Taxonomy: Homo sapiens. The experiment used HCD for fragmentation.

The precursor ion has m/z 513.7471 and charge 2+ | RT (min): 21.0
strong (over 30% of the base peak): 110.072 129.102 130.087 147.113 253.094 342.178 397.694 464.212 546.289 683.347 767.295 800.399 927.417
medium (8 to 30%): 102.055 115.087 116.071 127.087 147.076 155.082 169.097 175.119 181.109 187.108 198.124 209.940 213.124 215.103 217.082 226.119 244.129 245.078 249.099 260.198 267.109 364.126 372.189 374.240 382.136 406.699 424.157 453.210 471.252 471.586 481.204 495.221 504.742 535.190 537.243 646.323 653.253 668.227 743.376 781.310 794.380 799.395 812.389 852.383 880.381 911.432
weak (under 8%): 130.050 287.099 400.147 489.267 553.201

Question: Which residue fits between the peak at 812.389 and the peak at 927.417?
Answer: A residue mass of 115.027, that of aspartate (D), matches the observed gap of 115.028.

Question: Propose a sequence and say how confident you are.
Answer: VDQ(+0.98)HGDNLK
Certainty: 99%

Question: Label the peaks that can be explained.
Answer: 110.07 is immonium H | 129.10 is y1-H2O | 130.09 is y1-NH3 | 147.11 is y1 | 187.11 is a2 | 215.10 is b2 | 217.08 is internal-DQ(+0.98)-CO | 245.08 is internal-DQ(+0.98) | 260.20 is y2 | 267.11 is internal-Q(+0.98)H | 287.10 is internal-GDN | 342.18 is y6^2 | 374.24 is y3 | 382.14 is internal-DQ(+0.98)H | 397.69 is y7-H2O^2 | 406.70 is y7^2 | 424.16 is internal-HGDN | 453.21 is a4 | 464.21 is y8^2 | 471.25 is y4-H2O | 481.20 is b4 | 489.27 is y4 | 504.74 is prec-H2O^2 | 546.29 is y5 | 653.25 is b6 | 683.35 is y6 | 767.30 is b7 | 794.38 is y7-H2O | 812.39 is y7 | 852.38 is a8 | 880.38 is b8 | 927.42 is y8

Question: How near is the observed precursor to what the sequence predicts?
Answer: The expected m/z is 513.7462, making the error +1.8 ppm.

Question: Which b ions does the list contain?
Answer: b2, b4, b6, b7 and b8.

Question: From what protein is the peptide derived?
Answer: Keratin, type II cytoskeletal 4 (KRT4, P19013), residues 341 to 349.